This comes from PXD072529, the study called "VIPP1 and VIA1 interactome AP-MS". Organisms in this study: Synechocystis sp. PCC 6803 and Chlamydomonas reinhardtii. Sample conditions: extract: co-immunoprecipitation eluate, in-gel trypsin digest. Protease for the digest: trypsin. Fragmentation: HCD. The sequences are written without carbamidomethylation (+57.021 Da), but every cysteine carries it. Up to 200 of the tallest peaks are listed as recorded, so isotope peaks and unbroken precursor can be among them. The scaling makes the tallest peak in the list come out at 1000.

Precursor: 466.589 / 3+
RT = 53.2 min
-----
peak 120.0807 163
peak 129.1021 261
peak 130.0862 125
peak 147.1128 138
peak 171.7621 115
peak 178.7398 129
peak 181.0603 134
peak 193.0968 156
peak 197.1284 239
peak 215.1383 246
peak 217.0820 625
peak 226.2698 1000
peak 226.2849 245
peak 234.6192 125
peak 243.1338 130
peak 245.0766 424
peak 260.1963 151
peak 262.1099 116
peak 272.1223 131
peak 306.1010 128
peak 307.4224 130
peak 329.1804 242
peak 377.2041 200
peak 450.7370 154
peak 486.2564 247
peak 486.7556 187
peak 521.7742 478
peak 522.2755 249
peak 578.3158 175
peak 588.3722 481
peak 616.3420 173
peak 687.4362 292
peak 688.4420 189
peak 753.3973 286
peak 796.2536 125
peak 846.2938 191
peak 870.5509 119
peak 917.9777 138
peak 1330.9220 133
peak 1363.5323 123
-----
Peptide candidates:
1) ELIAAFHQNNIK [99%]
Mods: none
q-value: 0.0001
Taxon: Chlamydomonas reinhardtii
Neutral mass: 1396.745 Da
Annotation:
- 120.08: F immonium
- 129.10: y1-H2O
- 130.09: y1-NH3
- 147.11: y1
- 215.14: a2
- 243.13: b2
- 260.20: y2
- 377.20: y6++
- 450.74: y7++
- 486.26: y8++
- 486.76: y8++ 13C
- 521.77: y9++
- 522.28: y9++ 13C
- 578.32: y10++
- 616.34: y5
- 753.40: y6